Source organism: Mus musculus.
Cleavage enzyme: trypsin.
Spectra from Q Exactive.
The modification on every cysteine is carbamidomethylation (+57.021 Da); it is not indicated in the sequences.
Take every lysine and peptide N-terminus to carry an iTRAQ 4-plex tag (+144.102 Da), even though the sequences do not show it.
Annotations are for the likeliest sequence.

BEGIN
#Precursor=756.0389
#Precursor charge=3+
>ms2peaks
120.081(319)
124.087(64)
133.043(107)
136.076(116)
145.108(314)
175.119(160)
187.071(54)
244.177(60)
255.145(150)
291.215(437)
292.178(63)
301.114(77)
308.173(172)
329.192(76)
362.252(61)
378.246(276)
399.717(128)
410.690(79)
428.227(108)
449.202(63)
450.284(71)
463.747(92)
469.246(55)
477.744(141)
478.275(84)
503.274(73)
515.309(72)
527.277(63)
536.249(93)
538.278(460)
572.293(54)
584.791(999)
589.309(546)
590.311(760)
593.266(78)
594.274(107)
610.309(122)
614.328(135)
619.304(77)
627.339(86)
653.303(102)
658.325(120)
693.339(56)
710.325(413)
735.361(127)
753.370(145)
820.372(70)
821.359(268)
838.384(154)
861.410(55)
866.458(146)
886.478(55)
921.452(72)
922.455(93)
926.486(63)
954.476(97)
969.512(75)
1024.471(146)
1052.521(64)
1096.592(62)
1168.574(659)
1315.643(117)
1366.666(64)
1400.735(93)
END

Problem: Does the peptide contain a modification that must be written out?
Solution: No reportable modification.

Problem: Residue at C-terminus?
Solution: K, that is, lysine.

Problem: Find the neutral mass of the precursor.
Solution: Applying (m/z − 1.00728) × 3 yields 2265.095 Da.

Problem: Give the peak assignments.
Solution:
- 291.215: y1+ +K
- 378.246: y2+ +S
- 538.278: y3+ +C
- 653.303: y4+ +D
- 710.325: y5+ +G
- 838.384: y6+ +Q
- 308.173: b1+ +Y
- 627.339: b3+ +YR
- 954.476: b6+ +PTE
- 477.744: b6++
- 527.277: b7++ +V
- 1168.574: b8+ +D
- 584.791: b8++
- 1315.643: b9+ +F
- 658.325: b9++
- 820.372: y6-H2O+
- 821.359: y6-NH3+
- 410.690: y6-H2O++
- 610.309: b3-NH3+
- 926.486: a6+
- 301.114: int(QGD)
- 120.081: imm F
- 133.043: imm C(cam)
- 136.076: imm Y
- 145.108: intact tag

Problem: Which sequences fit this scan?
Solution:
1. YYRPTEVDFLQGDCSK	0.99

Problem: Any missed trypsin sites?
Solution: No.

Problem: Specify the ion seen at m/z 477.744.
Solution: Assignment for m/z 477.744: b6++, i.e. the first 6 residues (YYRPTE), charge 2+.

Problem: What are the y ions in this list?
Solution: y1, y2, y3, y4, y5 and y6.

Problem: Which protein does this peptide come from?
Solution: GDP-mannose 4,6 dehydratase (Gmds, Q8K0C9), residues 323 to 338.